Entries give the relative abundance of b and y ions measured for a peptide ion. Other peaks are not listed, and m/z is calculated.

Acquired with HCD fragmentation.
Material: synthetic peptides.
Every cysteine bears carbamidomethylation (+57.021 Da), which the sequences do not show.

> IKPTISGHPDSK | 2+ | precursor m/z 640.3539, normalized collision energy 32
147.113=1.0 (y1)
234.145=15.0 (y2)
242.186=16.0 (b2)
349.172=1.0 (y3)
420.714=1.0 (y8++)
446.225=21.0 (y4)
471.238=2.0 (y9++)
519.764=52.0 (y10++)
583.283=3.0 (y5)
583.812=11.0 (y11++)
727.337=19.0 (y7)
834.483=2.0 (b8)
840.421=16.0 (y8)
941.469=12.0 (y9)
1038.521=100.0 (y10)
1046.563=2.0 (b10)

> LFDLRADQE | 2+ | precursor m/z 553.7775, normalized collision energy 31
148.060=8.0 (y1)
261.160=10.0 (b2)
376.187=6.0 (b3)
618.284=8.0 (y5)
645.372=5.0 (b5)
716.409=3.0 (b6)
731.368=31.0 (y6)
831.436=14.0 (b7)
846.395=100.0 (y7)
959.495=6.0 (b8)
993.464=38.0 (y8)

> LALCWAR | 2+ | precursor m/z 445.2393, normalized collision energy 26
175.119=7.0 (y1)
185.128=44.0 (b2)
246.156=5.0 (y2)
296.637=5.0 (y4++)
298.213=4.0 (b3)
353.179=26.0 (y5++)
388.697=3.0 (y6++)
432.235=26.0 (y3)
592.266=67.0 (y4)
705.350=100.0 (y5)
776.387=53.0 (y6)

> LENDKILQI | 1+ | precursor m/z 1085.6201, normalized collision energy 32
243.134=32.0 (b2)
357.177=16.0 (b3)
472.204=48.0 (b4)
600.299=45.0 (b5)
713.383=100.0 (b6)
826.467=47.0 (b7)
954.525=20.0 (b8)

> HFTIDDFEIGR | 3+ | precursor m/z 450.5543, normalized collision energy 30
173.116=2.0 (y3++)
175.119=25.0 (y1)
232.140=50.0 (y2)
285.135=60.0 (b2)
311.171=3.0 (y5++)
345.224=100.0 (y3)
386.182=21.0 (b3)
474.267=85.0 (y4)
499.266=12.0 (b4)
614.293=24.0 (b5)
621.336=19.0 (y5)
729.320=62.0 (b6)
736.362=12.0 (y6)
876.389=12.0 (b7)
1005.431=2.0 (b8)

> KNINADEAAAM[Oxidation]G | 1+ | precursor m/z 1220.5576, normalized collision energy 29
356.229=7.0 (b3)
470.272=11.0 (b4)
541.309=37.0 (b5)
656.336=72.0 (b6)
785.379=42.0 (b7)
856.416=67.0 (b8)
927.453=89.0 (b9)
998.490=100.0 (b10)
1145.526=37.0 (b11)

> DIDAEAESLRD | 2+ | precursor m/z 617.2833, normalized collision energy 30
134.045=4.0 (y1)
229.118=46.0 (b2)
290.146=9.0 (y2)
344.145=48.0 (b3)
403.230=5.0 (y3)
415.182=18.0 (b4)
490.262=27.0 (y4)
544.225=5.0 (b5)
615.262=2.0 (b6)
619.305=31.0 (y5)
690.342=76.0 (y6)
819.384=55.0 (y7)
890.421=39.0 (y8)
1005.448=100.0 (y9)

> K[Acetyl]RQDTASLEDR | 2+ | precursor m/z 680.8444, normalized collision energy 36
175.119=100.0 (y1)
290.146=62.0 (y2)
327.214=18.0 (b2)
371.696=3.0 (b6++)
415.212=6.0 (b7++)
419.188=7.0 (y3)
455.272=5.0 (b3)
532.273=8.0 (y4)
570.299=62.0 (b4)
595.792=6.0 (y10++)
619.305=15.0 (y5)
671.347=9.0 (b5)
690.342=17.0 (y6)
742.384=16.0 (b6)
791.389=65.0 (y7)
829.416=30.0 (b7)
906.416=25.0 (y8)
942.500=21.0 (b8)
1034.475=42.0 (y9)
1071.543=45.0 (b9)
1186.570=66.0 (b10)

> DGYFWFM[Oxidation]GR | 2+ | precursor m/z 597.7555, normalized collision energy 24
173.056=2.0 (b2)
175.119=1.0 (y1)
232.140=8.0 (y2)
336.119=70.0 (b3)
356.665=3.0 (y5++)
379.176=13.0 (y3)
430.200=18.0 (y6++)
483.187=17.0 (b4)
511.731=10.0 (y7++)
526.244=69.0 (y4)
669.267=9.0 (b5)
712.324=100.0 (y5)
816.335=2.0 (b6)
859.392=80.0 (y6)
963.371=2.0 (b7)
1022.455=2.0 (y7)

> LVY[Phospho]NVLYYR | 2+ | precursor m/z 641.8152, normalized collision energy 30
175.119=32.0 (y1)
213.160=20.0 (b2)
338.182=18.0 (y2)
456.189=8.0 (b3)
501.246=27.0 (y3)
570.232=4.0 (b4)
585.273=16.0 (y8++)
614.330=32.0 (y4)
669.301=6.0 (b5)
713.398=12.0 (y5)
827.441=26.0 (y6)
1070.471=100.0 (y7)
1169.539=12.0 (y8)